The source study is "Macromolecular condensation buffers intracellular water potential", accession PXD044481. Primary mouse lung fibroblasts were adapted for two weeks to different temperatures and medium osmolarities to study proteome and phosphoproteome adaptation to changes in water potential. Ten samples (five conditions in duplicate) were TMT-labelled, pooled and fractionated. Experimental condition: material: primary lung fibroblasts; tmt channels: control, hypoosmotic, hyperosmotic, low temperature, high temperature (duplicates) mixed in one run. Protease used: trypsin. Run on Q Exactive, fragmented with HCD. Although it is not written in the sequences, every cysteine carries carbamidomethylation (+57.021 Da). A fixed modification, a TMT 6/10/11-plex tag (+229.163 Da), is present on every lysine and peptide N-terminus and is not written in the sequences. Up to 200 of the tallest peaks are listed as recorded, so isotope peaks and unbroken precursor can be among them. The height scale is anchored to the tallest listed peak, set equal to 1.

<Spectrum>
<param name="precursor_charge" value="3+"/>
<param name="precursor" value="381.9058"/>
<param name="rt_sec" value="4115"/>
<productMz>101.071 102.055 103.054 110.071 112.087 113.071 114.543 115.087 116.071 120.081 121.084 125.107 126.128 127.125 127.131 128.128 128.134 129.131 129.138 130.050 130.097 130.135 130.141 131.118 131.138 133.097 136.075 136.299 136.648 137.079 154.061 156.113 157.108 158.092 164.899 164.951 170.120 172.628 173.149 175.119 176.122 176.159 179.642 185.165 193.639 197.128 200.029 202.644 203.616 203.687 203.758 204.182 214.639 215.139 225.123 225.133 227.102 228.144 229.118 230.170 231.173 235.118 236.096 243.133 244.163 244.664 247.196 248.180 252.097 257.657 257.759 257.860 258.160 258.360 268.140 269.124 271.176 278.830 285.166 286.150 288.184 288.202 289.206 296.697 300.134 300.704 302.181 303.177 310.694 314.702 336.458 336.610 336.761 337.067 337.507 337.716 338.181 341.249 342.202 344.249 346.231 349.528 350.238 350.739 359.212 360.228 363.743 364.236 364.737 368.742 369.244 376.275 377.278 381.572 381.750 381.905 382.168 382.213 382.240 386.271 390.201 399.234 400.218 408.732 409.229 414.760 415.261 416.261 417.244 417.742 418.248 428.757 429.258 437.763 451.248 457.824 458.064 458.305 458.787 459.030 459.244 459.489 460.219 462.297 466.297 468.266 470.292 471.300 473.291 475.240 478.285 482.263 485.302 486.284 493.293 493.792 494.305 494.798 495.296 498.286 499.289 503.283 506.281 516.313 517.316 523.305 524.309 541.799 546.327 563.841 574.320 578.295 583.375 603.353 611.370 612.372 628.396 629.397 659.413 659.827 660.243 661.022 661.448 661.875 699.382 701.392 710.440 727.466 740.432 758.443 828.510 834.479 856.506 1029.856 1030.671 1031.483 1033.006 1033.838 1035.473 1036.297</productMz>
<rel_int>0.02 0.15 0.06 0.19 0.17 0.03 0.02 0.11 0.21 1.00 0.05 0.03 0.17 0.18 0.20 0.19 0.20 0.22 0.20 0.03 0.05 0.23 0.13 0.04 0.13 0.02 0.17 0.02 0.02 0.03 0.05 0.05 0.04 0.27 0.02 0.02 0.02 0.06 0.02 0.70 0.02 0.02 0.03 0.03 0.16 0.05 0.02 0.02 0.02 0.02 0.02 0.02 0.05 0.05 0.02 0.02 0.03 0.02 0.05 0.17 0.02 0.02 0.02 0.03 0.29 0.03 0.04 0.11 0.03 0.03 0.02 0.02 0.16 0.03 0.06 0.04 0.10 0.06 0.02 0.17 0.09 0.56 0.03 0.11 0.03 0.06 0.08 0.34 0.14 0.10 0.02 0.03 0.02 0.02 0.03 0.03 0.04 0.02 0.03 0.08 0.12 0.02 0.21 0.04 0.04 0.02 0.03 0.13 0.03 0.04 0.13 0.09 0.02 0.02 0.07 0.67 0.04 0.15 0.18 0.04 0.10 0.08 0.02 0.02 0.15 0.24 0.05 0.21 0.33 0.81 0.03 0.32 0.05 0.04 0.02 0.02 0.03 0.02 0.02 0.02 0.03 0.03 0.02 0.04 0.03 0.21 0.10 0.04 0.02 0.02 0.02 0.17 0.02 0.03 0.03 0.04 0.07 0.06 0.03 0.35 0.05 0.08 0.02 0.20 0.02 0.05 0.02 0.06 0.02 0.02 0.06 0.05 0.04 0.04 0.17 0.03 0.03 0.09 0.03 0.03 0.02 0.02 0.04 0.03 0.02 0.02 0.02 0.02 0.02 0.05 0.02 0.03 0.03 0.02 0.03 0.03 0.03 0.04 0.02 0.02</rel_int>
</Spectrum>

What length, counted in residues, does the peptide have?
Length: 7 residues.

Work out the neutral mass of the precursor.
1142.696 Da, obtained as 3 × (m/z − 1.00728).

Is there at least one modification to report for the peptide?
Modifications to report: none.

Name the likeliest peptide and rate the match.
RELVELR - 99%

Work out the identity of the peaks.
mz,ion
102.055,imm. E
112.087,imm. R-NH3
126.128,reporter
127.125,reporter
127.131,reporter
128.128,reporter
128.134,reporter
129.131,reporter
129.138,reporter
130.135,reporter
130.141,reporter
131.138,reporter
157.108,y1-H2O+
158.092,y1-NH3+
175.119,y1+
176.122,y1+ iso1
193.639,b1++
230.170,intact tag
231.173,intact tag iso1
258.160,b2++
271.176,y2-NH3+
288.202,y2+
289.206,y2+ iso1
314.702,b3++
342.202,int ELV
364.236,b4++
364.737,b4++ iso1
381.905,prec+++
382.240,prec+++ iso1
386.271,b1+
399.234,y3-H2O+
400.218,y3-NH3+
417.244,y3+
418.248,y3+ iso1
428.757,b5++
429.258,b5++ iso1
485.302,b6++
498.286,b2-NH3+
499.289,b2-NH3+ iso1
516.313,y4+
517.316,y4+ iso1
611.370,b3-NH3+
612.372,b3-NH3+ iso1
628.396,b3+
629.397,y5+
710.440,b4-NH3+
727.466,b4+
740.432,y6-H2O+
758.443,y6+
828.510,a5+
856.506,b5+

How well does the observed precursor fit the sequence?
The computed m/z is 381.9064; the error is therefore -1.6 ppm.

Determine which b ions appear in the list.
b1, b2, b3, b4, b5 and b6.

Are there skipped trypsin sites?
The peptide has 1, after R1.